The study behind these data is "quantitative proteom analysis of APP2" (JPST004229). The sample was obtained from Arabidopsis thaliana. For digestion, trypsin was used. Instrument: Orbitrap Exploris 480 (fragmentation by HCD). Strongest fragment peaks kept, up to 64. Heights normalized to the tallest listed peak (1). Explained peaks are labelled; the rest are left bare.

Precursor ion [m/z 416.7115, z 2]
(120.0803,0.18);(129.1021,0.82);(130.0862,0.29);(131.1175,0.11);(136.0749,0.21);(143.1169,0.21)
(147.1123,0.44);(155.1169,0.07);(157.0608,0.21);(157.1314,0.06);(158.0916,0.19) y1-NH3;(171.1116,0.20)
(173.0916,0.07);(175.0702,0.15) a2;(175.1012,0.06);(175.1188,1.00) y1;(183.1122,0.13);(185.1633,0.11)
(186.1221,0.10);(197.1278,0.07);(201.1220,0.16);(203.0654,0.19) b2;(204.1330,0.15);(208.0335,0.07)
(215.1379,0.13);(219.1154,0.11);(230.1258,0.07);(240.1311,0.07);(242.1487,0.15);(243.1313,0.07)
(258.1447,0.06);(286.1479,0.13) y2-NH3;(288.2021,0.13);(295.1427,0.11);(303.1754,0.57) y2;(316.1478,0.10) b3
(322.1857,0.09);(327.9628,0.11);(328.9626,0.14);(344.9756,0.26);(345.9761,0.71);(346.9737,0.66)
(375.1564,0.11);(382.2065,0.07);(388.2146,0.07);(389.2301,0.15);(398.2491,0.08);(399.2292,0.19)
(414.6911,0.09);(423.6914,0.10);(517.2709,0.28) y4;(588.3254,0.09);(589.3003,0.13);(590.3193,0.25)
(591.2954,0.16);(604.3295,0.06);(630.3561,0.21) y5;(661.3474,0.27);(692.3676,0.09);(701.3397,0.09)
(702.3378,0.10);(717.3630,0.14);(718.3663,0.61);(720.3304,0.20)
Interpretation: SDLVDQR - 85%; or anything else - 15%
Modifications: none | Monoisotopic mass: 831.4086 Da | Error: -0.2 ppm | Intensity explained: 23% | Bond coverage: 4 of 6 | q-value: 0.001